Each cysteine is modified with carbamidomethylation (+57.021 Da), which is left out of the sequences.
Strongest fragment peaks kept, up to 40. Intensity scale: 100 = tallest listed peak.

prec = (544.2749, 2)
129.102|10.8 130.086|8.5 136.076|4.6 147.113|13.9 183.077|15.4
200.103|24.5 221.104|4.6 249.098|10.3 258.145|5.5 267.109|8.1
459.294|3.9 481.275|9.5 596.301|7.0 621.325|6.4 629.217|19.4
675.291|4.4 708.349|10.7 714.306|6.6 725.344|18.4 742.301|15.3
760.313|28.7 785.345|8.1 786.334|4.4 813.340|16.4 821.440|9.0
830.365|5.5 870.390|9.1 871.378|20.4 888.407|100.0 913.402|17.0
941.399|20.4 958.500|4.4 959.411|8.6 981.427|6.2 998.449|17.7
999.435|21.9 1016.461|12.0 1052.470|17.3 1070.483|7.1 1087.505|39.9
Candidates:
  EHLSPDYVK (good)
Mods: none
Calculated monoisotopic mass: 1086.5346 Da
Error: +0.6 ppm
Explained intensity: 13%
Bond coverage: 4 of 8
Observed mass: 1086.535 Da
Residues whose order the peaks leave open: L3-S4, P5-V8
Peak assignments: {"129.102": "y1-H2O", "130.086": "y1-NH3", "136.076": "imm(Y)", "147.113": "y1", "249.098": "b2-H2O", "267.109": "b2", "621.325": "y5", "821.440": "y7", "958.500": "y8"}

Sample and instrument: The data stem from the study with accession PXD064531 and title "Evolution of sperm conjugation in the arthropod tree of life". Recorded for this sample: organism: Cuerna striata; material: spermatostyles (pooled from several males); extract: SDS-PAGE gel slice, in-gel tryptic digest; fraction: gel slice 4. The digesting enzyme was trypsin. Acquisition instrument: Orbitrap Fusion Lumos.